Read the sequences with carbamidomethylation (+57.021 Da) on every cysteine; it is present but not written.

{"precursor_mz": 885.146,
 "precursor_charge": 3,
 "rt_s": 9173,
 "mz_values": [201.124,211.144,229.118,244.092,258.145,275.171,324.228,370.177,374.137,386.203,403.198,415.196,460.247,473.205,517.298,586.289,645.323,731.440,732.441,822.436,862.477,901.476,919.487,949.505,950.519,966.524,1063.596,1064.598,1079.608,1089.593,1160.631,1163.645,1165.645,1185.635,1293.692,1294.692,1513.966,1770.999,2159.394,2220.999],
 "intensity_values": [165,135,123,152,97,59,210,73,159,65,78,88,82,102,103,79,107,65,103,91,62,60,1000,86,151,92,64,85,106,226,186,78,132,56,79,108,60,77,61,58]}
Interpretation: DLWPLLLSAQENIAGIPSAFLEQK [0.90]
Chemical formula: C123H193N29O36 | Theoretical neutral mass: 2652.4163 Da | Share of listed intensity explained: 63% | Protein match: Serine/arginine repetitive matrix protein 1 (srrm1, A0A8C4DB85) | Location: 104-127 | Organism: Dicentrarchus labrax | Residues the ladder does not order: D1-L2, P4-I13, G15-I16, S18-F20, L21-E22, Q23-K24
Assigned peaks: 275.171 is y2 +QK | 517.298 is y4 +LE | 822.436 is y7 +SAF | 919.487 is y8 +P | 460.247 is y8++ | 1089.593 is y10 +GI | 1160.631 is y11 +A | 229.118 is b2 +DL | 415.196 is b3 +W | 258.145 is y2-NH3 | 386.203 is y3-H2O | 901.476 is y8-H2O | 949.505 is y18-H2O++ | 201.124 is a2 | 211.144 is internal-PL | 244.092 is internal-EN | 324.228 is internal-PLL | 403.198 is internal-PSAF | 645.323 is internal-PSAFLE

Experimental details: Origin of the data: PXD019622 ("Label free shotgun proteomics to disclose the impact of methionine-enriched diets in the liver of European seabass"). Species of origin: Dicentrarchus labrax. Recorded for this sample: material: liver; time: 85 days of feeding. Digestion enzyme: trypsin. Instrument | Q Exactive.